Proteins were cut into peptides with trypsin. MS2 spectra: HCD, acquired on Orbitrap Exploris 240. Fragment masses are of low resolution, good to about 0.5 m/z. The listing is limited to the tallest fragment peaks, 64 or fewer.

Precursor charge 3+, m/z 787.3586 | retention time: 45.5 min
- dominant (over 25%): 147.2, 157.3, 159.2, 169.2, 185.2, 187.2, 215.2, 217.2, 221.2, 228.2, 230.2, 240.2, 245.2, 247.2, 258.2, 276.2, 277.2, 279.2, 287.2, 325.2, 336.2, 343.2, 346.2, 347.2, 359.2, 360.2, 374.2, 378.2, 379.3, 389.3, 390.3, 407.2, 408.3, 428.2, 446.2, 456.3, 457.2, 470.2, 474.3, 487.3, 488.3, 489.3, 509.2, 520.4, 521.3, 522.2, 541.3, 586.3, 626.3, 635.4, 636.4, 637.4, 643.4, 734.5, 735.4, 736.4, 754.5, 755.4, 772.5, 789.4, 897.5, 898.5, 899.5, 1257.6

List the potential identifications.
VSDGNLGYDALNDEYVDMIEK (99%)

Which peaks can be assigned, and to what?
y1 = 147.2; a2 = 159.2; b2 = 187.2; y2 = 276.2; b4 = 359.2; y3 = 389.3; y4 = 520.4; b6 = 586.3; y5 = 635.4; b7 = 643.4; y6 = 734.5; y7 = 897.5

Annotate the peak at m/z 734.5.
The signal at m/z 734.5 corresponds to y6, namely the last 6 residues (VDMIEK), charge 1+.

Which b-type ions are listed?
b2, b4, b6 and b7.